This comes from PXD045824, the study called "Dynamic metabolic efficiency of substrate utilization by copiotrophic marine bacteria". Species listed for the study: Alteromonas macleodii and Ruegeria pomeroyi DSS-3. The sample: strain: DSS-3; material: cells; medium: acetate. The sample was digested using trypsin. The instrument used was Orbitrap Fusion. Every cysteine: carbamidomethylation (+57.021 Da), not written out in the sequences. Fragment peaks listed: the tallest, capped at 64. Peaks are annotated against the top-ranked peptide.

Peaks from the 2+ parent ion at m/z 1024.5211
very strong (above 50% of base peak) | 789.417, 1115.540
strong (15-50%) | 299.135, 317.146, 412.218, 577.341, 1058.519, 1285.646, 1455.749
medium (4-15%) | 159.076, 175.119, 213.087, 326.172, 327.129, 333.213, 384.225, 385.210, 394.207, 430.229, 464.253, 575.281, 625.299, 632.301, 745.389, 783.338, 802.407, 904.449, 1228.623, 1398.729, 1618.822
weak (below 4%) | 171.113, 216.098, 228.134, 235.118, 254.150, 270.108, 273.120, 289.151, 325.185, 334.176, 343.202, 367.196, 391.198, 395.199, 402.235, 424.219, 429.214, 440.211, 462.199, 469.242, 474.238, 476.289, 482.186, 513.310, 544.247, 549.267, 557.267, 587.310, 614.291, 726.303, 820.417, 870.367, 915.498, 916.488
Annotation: 333.213 (y3 +SVK) | 464.253 (y4 +M) | 577.341 (y5 +L) | 789.417 (y7 +PD) | 904.449 (y8 +D) | 1058.519 (y10 +PG) | 1115.540 (y11 +G) | 1228.623 (y12 +L) | 1285.646 (y13 +G) | 1398.729 (y14 +L) | 1455.749 (y15 +G) | 1618.822 (y16 +Y) | 159.076 (b2 +SA) | 216.098 (b3 +G) | 317.146 (b4 +T) | 430.229 (b5 +I) | 820.417 (b9) | 549.267 (y11-H2O++) | 299.135 (b4-H2O) | 412.218 (b5-H2O) | 575.281 (b6-H2O) | 632.301 (b7-H2O) | 745.389 (b8-H2O) | 802.407 (b9-H2O) | 915.498 (b10-H2O) | 289.151 (a4) | 402.235 (a5) | 171.113 (int. GL) | 213.087 (int. DP) | 228.134 (int. GLG) | 270.108 (int. PGD) | 325.185 (int. GLGP) | 326.172 (int. PDL) | 327.129 (int. GPGD) | 334.176 (int. IYG) | 391.198 (int. YGLG) | 482.186 (int. PGDPD) | 544.247 (int. PDLMS)
Putative IDs:
#1 SAGTIYGLGLGPGDPDLMSVK | near certain
Modified residues: none
Formula: C90H146N22O30S
Calculated monoisotopic mass: 2047.0296 Da
Error: -0.9 ppm
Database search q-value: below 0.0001
Protein match: Precorrin-2 C20-methyltransferase (cobI, Q5LPI2)
Protein's organism: Ruegeria pomeroyi
Order taken from the database: S1-A2, P12-G13, P15-D16, S19-K21